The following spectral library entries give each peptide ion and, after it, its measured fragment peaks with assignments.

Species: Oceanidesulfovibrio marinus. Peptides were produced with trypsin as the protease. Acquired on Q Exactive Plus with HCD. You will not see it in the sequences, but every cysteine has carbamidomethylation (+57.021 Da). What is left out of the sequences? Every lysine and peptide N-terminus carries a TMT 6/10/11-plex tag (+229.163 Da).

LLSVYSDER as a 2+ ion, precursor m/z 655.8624
102.06	3	imm. E
110.07	6	?
120.08	5	?
136.08	7	imm. Y
158.09	4	y1-NH3
175.12	29	y1
220.66	3	?
230.17	27	whole tag
248.18	9	?
258.16	5	?
269.13	3	?
286.70	3	?
287.13	4	y2-NH3
289.16	10	?
304.16	100	y2
315.26	9	a1
341.70	4	?
343.25	18	b1
376.27	11	?
391.23	3	?
456.34	9	b2
484.26	13	?
519.80	4	?
543.37	9	b3
572.40	7	?
624.36	31	?
640.35	6	?
642.44	10	b4
646.85	6	prec-H2O(2+)
733.38	4	?
805.50	6	b5
827.52	3	?
848.43	5	?
855.38	5	y7
892.54	3	b6
968.47	7	y8
1007.56	34	b7
1136.60	3	b8
1152.59	7	?
1153.59	9	?
Probability: 99%

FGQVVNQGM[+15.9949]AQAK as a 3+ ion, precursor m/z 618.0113
101.07	8	imm. Q
124.04	7	?
132.08	8	?
186.09	8	GQ internal
188.04	6	?
200.10	6	AQ internal
205.06	13	GM[+15.9949] internal
214.12	6	VN internal
220.35	12	?
226.08	10	?
230.17	25	whole tag
243.11	19	NQ internal
279.18	10	?
283.10	6	?
300.13	9	NQG internal
316.10	8	?
331.20	7	?
376.27	72	y1
380.73	10	?
447.31	100	y2
501.78	15	?
521.29	11	?
521.78	16	?
530.29	45	?
558.34	12	y3-NH3
562.32	42	b3
575.37	47	y3
591.00	8	?
596.67	8	prec-CH4SO(3+)
629.38	6	y4-NH3
633.39	11	a4
646.41	53	y4
661.39	72	b4
729.44	8	y5-CH4SO
760.45	55	b5
786.47	17	y6-CH4SO
850.46	13	y6
874.50	25	b6
1002.55	10	b7
1059.58	8	b8
Probability: 99%

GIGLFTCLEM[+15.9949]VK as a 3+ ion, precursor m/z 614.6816
120.08	62	imm. F
133.04	26	imm. C(cam)
136.08	41	?
229.12	12	?
230.17	30	whole tag
239.09	10	?
241.09	11	?
243.13	10	?
245.19	11	?
259.07	11	?
294.14	10	?
301.06	13	?
355.07	11	?
356.07	19	?
357.07	61	?
359.06	36	?
376.27	100	y1
400.74	18	?
430.28	16	?
435.26	20	?
457.30	12	b3
475.34	44	y2
543.37	70	?
558.38	23	y3-CH4SO
570.38	49	b4
586.41	13	?
593.35	11	prec-CH4SO(3+)
622.38	24	y3
686.40	20	?
687.42	24	y4-CH4SO
717.45	28	b5
721.37	25	?
751.42	20	y4
785.47	15	?
800.49	15	b6-H2O
818.49	19	b6
884.43	26	?
887.52	13	?
914.51	10	?
978.53	20	b7
Probability: 99%

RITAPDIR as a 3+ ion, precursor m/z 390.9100
110.07	4	?
112.09	3	imm. R-NH3
115.09	3	?
116.07	2	?
120.08	4	?
136.08	2	?
149.02	51	?
156.11	3	?
158.09	5	y1-NH3
167.03	8	?
175.12	23	y1
193.64	4	b1(2+)
213.09	7	PD internal
223.65	2	?
230.17	5	whole tag
233.65	2	?
248.18	2	?
250.64	6	y4(2+)
271.18	5	y2-NH3
278.19	2	?
283.19	2	?
288.20	96	y2
300.70	2	b3(2+)
322.23	7	?
333.24	5	?
336.22	4	b4(2+)
356.07	6	?
376.27	5	?
384.75	4	b5(2+)
393.26	5	?
406.27	20	?
420.25	5	?
441.76	3	?
442.26	100	b6(2+)
482.33	3	b2-NH3
500.28	5	y4
507.81	2	?
565.37	2	?
583.38	4	b3-NH3
654.41	5	b4-NH3
Probability: 99%